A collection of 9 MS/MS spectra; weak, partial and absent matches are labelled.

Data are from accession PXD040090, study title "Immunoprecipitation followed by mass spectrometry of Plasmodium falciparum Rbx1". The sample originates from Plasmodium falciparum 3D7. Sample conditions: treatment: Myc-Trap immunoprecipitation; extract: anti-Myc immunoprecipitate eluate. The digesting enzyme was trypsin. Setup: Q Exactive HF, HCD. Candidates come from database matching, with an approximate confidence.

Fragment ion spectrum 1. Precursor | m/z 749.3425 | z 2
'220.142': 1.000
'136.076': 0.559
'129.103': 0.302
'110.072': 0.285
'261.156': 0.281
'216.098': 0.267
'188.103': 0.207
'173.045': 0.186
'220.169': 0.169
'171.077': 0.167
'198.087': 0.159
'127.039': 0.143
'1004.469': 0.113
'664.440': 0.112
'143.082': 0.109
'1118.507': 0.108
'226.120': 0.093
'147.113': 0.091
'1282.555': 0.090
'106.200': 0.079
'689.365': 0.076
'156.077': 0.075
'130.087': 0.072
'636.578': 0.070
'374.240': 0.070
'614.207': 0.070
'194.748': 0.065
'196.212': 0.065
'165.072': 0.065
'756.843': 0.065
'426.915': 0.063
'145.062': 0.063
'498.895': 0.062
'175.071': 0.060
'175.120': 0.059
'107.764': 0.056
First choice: NTYNNSNNSNINK via the M+1 peak [99%]
Matched peaks: 129.103: y1-18, 130.087: y1-17, 136.076: immonium Y, 147.113: y1, 188.103: a2, 198.087: b2-18, 216.098: b2, 261.156: y2, 374.240: y3, 689.365: y6, 1004.469: y9, 1118.507: y10

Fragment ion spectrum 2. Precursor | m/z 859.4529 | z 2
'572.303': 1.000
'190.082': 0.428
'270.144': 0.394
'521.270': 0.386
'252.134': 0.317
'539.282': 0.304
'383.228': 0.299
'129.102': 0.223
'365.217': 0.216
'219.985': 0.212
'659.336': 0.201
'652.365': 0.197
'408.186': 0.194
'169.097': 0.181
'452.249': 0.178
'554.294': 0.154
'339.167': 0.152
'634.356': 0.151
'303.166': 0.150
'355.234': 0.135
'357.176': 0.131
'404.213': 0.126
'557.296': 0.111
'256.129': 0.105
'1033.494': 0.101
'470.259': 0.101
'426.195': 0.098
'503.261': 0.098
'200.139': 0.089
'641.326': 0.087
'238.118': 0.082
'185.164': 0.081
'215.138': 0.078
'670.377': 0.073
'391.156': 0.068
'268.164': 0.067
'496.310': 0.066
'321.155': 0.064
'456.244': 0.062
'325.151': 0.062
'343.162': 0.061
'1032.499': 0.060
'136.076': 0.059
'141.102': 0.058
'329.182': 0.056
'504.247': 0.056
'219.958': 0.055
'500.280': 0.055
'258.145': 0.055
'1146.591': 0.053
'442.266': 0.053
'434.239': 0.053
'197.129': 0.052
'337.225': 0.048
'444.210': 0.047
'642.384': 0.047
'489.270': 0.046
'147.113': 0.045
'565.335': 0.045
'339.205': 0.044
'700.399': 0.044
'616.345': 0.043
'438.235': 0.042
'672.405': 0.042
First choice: AKEELISNNDINVEK via the M+2 peak [50%]
Matched peaks: 129.102: y1-18, 147.113: y1, 200.139: b2, 258.145: y2-18, 329.182: b3, 489.270: y4, 1032.499: y9, 1033.494: y9+i

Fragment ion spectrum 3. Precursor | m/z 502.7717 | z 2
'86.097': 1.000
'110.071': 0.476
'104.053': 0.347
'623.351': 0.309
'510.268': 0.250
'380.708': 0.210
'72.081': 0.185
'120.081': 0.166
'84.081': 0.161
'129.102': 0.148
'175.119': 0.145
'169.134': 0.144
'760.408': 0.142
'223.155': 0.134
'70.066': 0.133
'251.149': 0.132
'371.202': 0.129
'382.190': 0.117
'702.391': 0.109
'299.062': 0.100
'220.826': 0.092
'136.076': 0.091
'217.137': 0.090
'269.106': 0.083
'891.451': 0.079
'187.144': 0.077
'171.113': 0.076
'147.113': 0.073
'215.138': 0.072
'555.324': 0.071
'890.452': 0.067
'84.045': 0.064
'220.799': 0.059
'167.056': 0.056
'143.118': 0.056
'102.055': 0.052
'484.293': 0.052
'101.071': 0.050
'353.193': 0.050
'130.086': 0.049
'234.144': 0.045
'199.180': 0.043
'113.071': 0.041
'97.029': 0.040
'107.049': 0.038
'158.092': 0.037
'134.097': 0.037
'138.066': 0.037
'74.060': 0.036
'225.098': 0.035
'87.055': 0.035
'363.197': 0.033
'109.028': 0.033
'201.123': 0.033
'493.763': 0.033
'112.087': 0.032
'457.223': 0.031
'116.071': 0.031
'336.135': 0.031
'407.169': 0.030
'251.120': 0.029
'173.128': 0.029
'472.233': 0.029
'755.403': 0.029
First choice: LGMFALHSK via the M+1 peak [90%]
Matched peaks: 84.081: immonium K-17, 86.097: immonium L/I, 104.053: immonium M, 110.071: immonium H, 120.081: immonium F, 129.102: y1-18, 130.086: y1-17, 143.118: a2, 147.113: y1, 171.113: b2, 223.155: internal LH-28, 225.098: internal HS, 234.144: y2, 251.149: internal LH, 336.135: internal GMF, 353.193: y3-18, 371.202: y3, 493.763: precursor-17(2+), 555.324: y5, 702.391: y6, 890.452: y8, 891.451: y8+i

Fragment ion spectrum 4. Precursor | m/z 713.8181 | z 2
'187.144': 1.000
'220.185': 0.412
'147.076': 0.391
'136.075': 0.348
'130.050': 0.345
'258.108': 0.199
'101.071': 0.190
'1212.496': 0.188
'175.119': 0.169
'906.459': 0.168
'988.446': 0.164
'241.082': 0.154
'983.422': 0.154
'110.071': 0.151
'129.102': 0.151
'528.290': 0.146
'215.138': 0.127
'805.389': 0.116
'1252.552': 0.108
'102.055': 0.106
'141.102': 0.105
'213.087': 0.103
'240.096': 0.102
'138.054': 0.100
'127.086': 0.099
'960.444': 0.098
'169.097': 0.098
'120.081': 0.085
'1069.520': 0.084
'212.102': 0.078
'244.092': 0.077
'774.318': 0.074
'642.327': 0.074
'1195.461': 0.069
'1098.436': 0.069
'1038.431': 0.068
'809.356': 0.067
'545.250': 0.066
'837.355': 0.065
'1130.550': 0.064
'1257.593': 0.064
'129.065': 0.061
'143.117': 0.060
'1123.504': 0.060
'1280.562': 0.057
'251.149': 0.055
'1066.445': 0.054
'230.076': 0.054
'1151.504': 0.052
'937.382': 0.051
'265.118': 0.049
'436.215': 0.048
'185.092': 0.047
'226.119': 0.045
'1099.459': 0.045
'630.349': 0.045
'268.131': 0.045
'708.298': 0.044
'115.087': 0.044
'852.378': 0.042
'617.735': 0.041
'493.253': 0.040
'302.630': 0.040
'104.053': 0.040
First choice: TLNDMRQEYEQ [99%]
Matched peaks: 101.071: immonium Q, 102.055: immonium E, 104.053: immonium M, 129.065: y1-18, 130.050: y1-17, 136.075: immonium Y, 147.076: y1, 187.144: a2, 215.138: b2, 230.076: internal ND, 258.108: y2-18, 545.250: internal MRQE, 852.378: y6, 983.422: y7, 988.446: b8, 1098.436: y8, 1151.504: b9, 1195.461: y9-17, 1212.496: y9, 1252.552: a10, 1280.562: b10

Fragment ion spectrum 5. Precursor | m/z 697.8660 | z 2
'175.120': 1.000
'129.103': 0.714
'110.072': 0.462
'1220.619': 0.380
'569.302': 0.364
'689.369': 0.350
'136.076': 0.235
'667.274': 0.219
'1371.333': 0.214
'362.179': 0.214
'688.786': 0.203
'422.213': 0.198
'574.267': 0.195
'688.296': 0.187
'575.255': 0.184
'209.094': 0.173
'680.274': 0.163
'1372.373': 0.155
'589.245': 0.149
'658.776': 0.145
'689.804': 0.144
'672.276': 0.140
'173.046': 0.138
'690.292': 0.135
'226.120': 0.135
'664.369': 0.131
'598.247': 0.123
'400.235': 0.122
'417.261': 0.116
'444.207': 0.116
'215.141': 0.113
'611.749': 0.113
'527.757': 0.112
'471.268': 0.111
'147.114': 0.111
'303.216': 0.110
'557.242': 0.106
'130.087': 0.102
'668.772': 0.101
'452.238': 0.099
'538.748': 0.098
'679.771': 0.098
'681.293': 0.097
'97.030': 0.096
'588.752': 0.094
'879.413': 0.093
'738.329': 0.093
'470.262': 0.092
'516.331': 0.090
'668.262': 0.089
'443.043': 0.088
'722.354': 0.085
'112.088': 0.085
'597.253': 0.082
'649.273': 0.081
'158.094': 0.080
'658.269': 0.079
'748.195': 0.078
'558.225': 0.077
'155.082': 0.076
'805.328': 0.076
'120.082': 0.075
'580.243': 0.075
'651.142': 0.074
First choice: KEEELVEVNKR with a sodium ion in place of a proton (+21.982 Da); the site is not settled [40%]
Matched peaks: 112.088: immonium R-17, 158.094: y1-17, 175.120: y1, 303.216: y2, 400.235: y3-17, 417.261: y3, 516.331: y4, 689.369: precursor-17(2+), 879.413: b7, 1220.619: b10

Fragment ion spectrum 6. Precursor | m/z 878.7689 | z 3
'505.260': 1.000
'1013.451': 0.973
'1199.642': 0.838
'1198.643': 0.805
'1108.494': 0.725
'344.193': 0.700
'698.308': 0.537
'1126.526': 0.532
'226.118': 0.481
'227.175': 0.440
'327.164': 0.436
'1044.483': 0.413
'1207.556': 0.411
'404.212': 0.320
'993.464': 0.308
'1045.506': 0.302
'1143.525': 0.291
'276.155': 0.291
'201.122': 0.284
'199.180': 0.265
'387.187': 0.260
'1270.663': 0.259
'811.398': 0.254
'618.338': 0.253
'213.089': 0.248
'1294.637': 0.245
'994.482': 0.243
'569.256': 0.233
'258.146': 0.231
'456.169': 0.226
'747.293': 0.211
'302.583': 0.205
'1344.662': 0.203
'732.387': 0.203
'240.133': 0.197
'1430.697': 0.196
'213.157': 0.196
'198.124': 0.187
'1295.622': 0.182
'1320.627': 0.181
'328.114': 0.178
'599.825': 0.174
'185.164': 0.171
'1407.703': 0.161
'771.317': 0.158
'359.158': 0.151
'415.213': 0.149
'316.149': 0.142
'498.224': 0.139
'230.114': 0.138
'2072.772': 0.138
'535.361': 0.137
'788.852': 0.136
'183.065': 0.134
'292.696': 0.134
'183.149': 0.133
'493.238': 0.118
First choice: KNPDDQISDLVSLVDNM[+15.9949]NITQEK via the M+2 peak [99%]
Matched peaks: 185.164: internal LV-28, 201.122: internal IS, 213.157: internal LV, 226.118: b2-17, 230.114: internal TQ, 258.146: y2-18, 276.155: y2, 316.149: internal ISD, 328.114: internal PDD, 359.158: internal TQE, 387.187: y3-17, 404.212: y3, 456.169: internal PDDQ, 498.224: b9-18(2+), 505.260: y4, 569.256: internal PDDQI, 618.338: y5, 698.308: b6, 732.387: y6, 811.398: b7, 993.464: y8, 1013.451: b9, 1108.494: y9, 1126.526: b10, 1207.556: y10, 1294.637: b12-18, 1295.622: b12-17, 1320.627: y11

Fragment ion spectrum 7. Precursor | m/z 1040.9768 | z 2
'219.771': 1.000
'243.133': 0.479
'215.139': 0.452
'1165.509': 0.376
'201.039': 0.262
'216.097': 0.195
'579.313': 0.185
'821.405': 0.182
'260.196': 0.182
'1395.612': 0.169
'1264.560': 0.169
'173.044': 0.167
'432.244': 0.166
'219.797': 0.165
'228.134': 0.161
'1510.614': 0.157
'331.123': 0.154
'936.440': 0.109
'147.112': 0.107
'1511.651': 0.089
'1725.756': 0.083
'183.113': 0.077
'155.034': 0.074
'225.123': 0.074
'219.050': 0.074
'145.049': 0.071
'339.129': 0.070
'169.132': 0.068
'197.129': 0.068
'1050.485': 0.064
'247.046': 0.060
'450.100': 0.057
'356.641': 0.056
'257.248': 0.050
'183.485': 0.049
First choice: ELINTDMVN[+0.9840]NDNQFGDLK [90%] / ELINTDMVNN[+0.9840]DNQFGDLK [10%]
Matched peaks, taking the likeliest candidate: 147.112: y1, 215.139: a2, 216.097: internal NT, 225.123: b2-18, 228.134: internal IN, 243.133: b2, 260.196: y2, 331.123: internal NTD, 432.244: y4, 579.313: y5, 936.440: y8, 1050.485: y9, 1165.509: y10, 1395.612: y12

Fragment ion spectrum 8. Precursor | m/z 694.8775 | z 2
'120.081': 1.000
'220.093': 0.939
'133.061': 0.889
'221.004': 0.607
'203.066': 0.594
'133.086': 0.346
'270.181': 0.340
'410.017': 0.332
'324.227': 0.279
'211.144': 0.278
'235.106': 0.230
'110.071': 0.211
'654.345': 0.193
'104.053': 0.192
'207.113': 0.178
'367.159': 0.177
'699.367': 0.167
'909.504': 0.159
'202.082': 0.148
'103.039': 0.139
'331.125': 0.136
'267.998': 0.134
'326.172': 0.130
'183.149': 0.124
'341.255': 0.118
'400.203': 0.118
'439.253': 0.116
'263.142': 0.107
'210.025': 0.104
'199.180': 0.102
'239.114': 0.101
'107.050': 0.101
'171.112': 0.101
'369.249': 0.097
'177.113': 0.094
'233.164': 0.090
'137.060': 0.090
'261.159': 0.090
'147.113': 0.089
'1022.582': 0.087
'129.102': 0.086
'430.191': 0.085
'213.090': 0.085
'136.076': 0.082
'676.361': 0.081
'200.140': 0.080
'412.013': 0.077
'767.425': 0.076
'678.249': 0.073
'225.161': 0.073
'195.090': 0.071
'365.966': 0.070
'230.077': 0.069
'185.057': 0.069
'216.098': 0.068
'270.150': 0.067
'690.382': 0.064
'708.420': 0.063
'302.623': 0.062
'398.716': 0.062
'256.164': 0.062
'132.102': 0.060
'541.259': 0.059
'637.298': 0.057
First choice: IGVVSQDPLLFSN [99%]
Matched peaks: 120.081: immonium F, 133.061: y1, 171.112: b2, 183.149: internal PL-28, 202.082: y2-18, 203.066: y2-17, 207.113: internal FS-28, 211.144: internal PL, 216.098: internal SQ, 220.093: y2, 233.164: internal LF-28, 235.106: internal FS, 256.164: internal GVV, 261.159: internal LF, 270.181: b3, 324.227: internal PLL, 326.172: internal DPL, 331.125: internal SQD, 341.255: a4, 367.159: y3, 369.249: b4, 430.191: internal VSQD, 439.253: internal DPLL, 690.382: y6, 699.367: b7, 909.504: b9, 1022.582: b10

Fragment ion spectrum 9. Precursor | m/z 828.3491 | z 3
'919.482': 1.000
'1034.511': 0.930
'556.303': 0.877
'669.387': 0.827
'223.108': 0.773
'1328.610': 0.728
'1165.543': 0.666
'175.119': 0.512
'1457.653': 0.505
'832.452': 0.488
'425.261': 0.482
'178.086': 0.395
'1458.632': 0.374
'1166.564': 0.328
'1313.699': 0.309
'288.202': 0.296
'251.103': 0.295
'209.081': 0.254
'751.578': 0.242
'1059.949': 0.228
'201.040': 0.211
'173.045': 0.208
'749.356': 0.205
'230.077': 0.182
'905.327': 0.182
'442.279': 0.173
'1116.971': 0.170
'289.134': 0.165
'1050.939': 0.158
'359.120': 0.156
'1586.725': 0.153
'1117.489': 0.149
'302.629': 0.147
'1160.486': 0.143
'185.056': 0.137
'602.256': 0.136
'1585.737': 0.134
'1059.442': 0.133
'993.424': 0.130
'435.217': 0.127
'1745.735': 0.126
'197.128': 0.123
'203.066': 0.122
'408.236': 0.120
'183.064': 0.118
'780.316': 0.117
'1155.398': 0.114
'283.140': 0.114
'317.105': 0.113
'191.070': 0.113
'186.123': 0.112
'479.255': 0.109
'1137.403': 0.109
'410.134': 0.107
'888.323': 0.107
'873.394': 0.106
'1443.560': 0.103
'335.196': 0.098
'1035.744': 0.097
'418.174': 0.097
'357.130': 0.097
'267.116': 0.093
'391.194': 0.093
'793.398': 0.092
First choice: YSNN[+0.9840]EEC[+57.0215]KEYMDSYLMHLR [80%] / YSN[+0.9840]NEEC[+57.0215]KEYMDSYLMHLR [20%]
Matched peaks, taking the likeliest candidate: 175.119: y1, 185.056: internal DS-18, 203.066: internal DS, 223.108: a2, 230.077: internal NN[+0.9840], 251.103: b2, 288.202: y2, 289.134: internal C[+57.0215]K, 335.196: y5(2+), 359.120: internal NN[+0.9840]E, 408.236: y3-17, 418.174: internal EC[+57.0215]K, 425.261: y3, 556.303: y4, 669.387: y5, 832.452: y6, 873.394: y13(2+), 919.482: y7, 993.424: y15-18(2+), 1034.511: y8, 1050.939: y16-18(2+), 1059.949: y16(2+), 1116.971: y17(2+), 1160.486: y18(2+), 1165.543: y9, 1328.610: y10, 1457.653: y11, 1585.737: y12